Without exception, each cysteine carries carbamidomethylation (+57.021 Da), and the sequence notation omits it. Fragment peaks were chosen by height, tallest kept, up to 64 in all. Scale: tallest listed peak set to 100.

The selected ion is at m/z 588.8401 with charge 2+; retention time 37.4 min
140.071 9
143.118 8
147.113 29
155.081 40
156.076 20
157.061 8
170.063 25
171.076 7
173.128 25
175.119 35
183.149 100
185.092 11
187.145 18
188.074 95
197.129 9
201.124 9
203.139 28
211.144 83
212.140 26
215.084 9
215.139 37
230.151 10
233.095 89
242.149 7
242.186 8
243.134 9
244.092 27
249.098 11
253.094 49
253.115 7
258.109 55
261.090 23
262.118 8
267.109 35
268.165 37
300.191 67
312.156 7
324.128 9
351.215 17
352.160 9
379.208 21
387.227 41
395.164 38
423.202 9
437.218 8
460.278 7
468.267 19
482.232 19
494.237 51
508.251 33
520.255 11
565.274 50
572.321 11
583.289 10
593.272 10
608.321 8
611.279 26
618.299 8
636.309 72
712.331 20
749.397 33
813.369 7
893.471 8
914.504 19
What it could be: {"AAVHDAALKPLA": "99%"}
Modifications: none
Calculated mass: 1175.6663 Da
Organism: Equus caballus
Observed mass: 1175.666 Da
Residues the ladder does not order: A1-V3, L11-A12
Fragment ions:
140.071 9 [none]
143.118 8 [none]
147.113 29 [none]
155.081 40 [none]
156.076 20 [none]
157.061 8 [none]
170.063 25 [none]
171.076 7 [none]
173.128 25 [none]
175.119 35 [none]
183.149 100 [none]
185.092 11 [none]
187.145 18 [none]
188.074 95 [none]
197.129 9 [none]
201.124 9 [none]
203.139 28 [y2+]
211.144 83 [none]
212.140 26 [none]
215.084 9 [none]
215.139 37 [none]
230.151 10 [none]
233.095 89 [none]
242.149 7 [b3+]
242.186 8 [none]
243.134 9 [none]
244.092 27 [none]
249.098 11 [none]
253.094 49 [none]
253.115 7 [none]
258.109 55 [DAA internal]
261.090 23 [none]
262.118 8 [none]
267.109 35 [none]
268.165 37 [none]
300.191 67 [y3+]
312.156 7 [none]
324.128 9 [HDA internal]
351.215 17 [a4+]
352.160 9 [VHD internal]
379.208 21 [b4+]
387.227 41 [none]
395.164 38 [HDAA internal]
423.202 9 [none]
437.218 8 [none]
460.278 7 [none]
468.267 19 [y9++]
482.232 19 [none]
494.237 51 [b5+]
508.251 33 [none]
520.255 11 [none]
565.274 50 [b6+]
572.321 11 [none]
583.289 10 [none]
593.272 10 [none]
608.321 8 [none]
611.279 26 [none]
618.299 8 [b7-H2O+]
636.309 72 [b7+]
712.331 20 [none]
749.397 33 [b8+]
813.369 7 [none]
893.471 8 [none]
914.504 19 [none]

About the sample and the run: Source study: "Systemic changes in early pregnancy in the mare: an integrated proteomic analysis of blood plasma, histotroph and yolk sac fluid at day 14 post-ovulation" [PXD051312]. Species sampled: Equus caballus. The digestion used trypsin. Peptide fragmentation: HCD.